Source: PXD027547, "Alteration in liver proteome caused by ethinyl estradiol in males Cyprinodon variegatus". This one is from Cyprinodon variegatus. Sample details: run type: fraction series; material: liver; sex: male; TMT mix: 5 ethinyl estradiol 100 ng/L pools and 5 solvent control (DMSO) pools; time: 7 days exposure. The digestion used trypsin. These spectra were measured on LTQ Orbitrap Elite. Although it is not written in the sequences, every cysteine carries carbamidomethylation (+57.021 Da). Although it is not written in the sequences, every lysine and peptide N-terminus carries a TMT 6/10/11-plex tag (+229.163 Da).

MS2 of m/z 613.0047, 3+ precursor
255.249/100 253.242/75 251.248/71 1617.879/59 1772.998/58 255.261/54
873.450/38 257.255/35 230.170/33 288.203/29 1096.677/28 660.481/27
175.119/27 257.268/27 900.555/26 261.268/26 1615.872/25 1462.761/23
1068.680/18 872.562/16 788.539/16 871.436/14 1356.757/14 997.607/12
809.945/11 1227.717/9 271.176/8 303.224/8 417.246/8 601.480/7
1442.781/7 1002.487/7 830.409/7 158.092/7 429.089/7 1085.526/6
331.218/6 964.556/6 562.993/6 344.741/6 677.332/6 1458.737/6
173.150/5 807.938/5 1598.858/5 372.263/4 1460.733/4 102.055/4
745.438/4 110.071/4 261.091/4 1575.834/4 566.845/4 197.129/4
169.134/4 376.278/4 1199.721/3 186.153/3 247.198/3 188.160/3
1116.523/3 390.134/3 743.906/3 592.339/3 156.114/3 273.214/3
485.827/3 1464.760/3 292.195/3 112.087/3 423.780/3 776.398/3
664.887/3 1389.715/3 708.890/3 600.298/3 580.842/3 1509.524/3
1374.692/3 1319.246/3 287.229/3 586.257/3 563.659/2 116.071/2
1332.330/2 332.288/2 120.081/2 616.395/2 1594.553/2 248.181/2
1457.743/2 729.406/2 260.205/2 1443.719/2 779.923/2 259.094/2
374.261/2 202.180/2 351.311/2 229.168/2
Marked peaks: 102.055 -> immonium E, 112.087 -> immonium R-NH3, 158.092 -> y1-NH3, 175.119 -> y1, 230.170 -> tag ion, 271.176 -> y2-NH3, 288.203 -> y2, 303.224 -> a1, 331.218 -> b1, 344.741 -> b2²⁺, 417.246 -> y3, 580.842 -> b6²⁺, 660.481 -> a2, 677.332 -> y5, 776.398 -> y6, 873.450 -> y7, 900.555 -> b4-CH4SO, 964.556 -> b4, 997.607 -> b5-CH4SO, 1002.487 -> y8, 1085.526 -> y9-CH4SO, 1096.677 -> b6-CH4SO, 1227.717 -> b7-CH4SO, 1356.757 -> b8-CH4SO, 1442.781 -> y10-CH4SO
Possible peptides:
1. TKM[+15.9949]EPVMEELR (prob. 99%)
Precursor error: +1.7 ppm; Matched intensity: 29%; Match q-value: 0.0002; Protein match: Apolipoprotein A-Ib (A0A3Q2D4Y7); Taxon: Cyprinodon variegatus; Observed mass: 1835.992 Da